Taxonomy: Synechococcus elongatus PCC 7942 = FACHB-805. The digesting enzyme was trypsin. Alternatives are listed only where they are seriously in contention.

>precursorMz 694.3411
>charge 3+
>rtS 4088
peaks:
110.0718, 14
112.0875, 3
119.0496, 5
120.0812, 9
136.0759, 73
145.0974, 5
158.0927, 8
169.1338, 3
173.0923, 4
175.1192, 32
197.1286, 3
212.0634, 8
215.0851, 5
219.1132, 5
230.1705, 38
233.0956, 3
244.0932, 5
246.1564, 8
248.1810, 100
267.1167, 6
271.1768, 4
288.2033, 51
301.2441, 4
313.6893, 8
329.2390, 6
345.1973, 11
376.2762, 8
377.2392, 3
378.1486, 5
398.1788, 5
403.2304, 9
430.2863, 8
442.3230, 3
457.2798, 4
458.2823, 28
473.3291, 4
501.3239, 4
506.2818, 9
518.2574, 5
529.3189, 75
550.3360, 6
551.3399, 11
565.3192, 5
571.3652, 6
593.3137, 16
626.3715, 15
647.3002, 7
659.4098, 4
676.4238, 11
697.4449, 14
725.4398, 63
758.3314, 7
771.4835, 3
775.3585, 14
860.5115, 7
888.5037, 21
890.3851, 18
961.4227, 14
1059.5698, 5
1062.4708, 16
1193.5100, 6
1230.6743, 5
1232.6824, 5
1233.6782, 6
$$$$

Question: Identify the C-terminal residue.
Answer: R, that is, arginine.

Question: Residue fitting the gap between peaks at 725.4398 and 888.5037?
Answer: gap=163.0639; residue=tyrosine (Y); residue mass=163.0633

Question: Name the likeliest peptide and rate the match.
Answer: (tmt)-DLAPVYMTADQEDDLR
Conf.: 99%

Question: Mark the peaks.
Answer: 112.0875: imm(R-NH3), 136.0759: imm(Y), 145.0974: internal TA-CO, 158.0927: y1-NH3, 169.1338: internal PV-CO, 173.0923: internal TA, 175.1192: y1, 197.1286: internal PV, 215.0851: internal MT-H2O, 230.1705: intact tag, 233.0956: internal MT, 244.0932: internal DQ, 271.1768: y2-NH3, 288.2033: y2, 345.1973: b1, 403.2304: y3, 430.2863: a2, 458.2823: b2, 501.3239: a3, 518.2574: y4, 529.3189: b3, 626.3715: b4, 647.3002: y5, 697.4449: a5, 725.4398: b5, 758.3314: y6-NH3, 775.3585: y6, 860.5115: a6, 888.5037: b6, 890.3851: y7, 961.4227: y8, 1062.4708: y9, 1193.5100: y10

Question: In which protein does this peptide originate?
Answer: DNA-directed RNA polymerase subunit beta (rpoB, Q31N17), residues 463 to 478; the same sequence is also encoded elsewhere (other genes: 1).